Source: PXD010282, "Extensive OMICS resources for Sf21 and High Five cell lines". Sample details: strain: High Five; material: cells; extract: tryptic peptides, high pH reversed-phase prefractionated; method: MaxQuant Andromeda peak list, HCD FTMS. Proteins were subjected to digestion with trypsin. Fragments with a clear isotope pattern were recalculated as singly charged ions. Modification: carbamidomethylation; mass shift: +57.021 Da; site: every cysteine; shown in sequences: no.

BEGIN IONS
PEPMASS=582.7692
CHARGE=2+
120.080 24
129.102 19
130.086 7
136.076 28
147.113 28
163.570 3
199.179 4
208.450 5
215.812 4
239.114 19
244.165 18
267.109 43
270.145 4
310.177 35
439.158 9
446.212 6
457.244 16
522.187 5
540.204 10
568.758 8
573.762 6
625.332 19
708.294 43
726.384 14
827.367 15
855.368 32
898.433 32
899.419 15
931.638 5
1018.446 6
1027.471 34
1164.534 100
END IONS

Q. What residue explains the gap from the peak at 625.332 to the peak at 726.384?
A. They sit 101.052 apart, and that matches threonine (T) (residue mass 101.048).

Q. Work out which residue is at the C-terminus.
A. Lysine, i.e. K.

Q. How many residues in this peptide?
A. It contains 10 residues.

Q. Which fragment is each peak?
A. 120.080 Imm-F, 129.102 y1-H2O+, 130.086 y1-NH3+, 136.076 Imm-Y, 147.113 y1+, 239.114 a2+, 267.109 b2+, 270.145 internal TPA, 310.177 y2+, 439.158 b4+, 457.244 y3+, 522.187 b5-H2O+, 540.204 b5+, 573.762 p-H2O++, 625.332 y5+, 708.294 b7+, 726.384 y6+, 827.367 a8+, 855.368 b8+, 898.433 y8+, 1027.471 y9+, 1164.534 p+

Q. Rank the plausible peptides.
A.
* HEGDTPAFYK, very high, 99%

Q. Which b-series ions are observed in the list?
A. b2, b4, b5, b7 and b8.

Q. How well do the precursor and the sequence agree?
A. A theoretical m/z of 582.7696 puts the error at -0.8 ppm.

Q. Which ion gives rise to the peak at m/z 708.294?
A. m/z 708.294 represents b7+, namely the first 7 residues (HEGDTPA), charge 1+.

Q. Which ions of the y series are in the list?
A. y1, y2, y3, y5, y6, y8 and y9.